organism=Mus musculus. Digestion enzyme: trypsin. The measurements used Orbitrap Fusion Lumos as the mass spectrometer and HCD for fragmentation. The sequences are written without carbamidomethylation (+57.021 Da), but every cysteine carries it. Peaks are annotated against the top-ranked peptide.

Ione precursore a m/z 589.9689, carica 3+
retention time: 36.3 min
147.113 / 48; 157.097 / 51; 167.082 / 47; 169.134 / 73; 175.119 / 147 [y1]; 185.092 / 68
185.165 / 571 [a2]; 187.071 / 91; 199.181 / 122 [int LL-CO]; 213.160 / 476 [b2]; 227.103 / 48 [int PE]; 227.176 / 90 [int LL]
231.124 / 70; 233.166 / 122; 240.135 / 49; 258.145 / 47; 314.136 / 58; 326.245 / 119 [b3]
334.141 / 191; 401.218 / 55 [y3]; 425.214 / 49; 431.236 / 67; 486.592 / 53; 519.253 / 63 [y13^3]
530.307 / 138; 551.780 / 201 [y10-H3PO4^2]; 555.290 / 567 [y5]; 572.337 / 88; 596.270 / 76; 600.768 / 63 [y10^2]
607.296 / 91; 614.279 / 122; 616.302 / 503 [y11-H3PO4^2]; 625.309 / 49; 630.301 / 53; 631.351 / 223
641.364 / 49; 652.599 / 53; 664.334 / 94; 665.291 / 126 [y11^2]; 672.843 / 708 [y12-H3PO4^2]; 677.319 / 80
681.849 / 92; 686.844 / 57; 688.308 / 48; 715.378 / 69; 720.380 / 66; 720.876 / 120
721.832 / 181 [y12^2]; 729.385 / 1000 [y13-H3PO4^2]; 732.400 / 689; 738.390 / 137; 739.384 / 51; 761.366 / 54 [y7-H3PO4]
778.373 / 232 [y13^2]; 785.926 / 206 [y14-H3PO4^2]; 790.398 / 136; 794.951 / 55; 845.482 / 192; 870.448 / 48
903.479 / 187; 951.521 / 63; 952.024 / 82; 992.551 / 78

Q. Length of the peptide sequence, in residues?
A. It contains 15 residues.

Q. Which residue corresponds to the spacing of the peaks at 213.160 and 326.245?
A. The spacing comes out at 113.085. That corresponds to leucine or isoleucine (L/I), residue mass 113.084.

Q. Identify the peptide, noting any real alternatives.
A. VLLLEANRHS[Phospho]PGPER
ID confidence: secure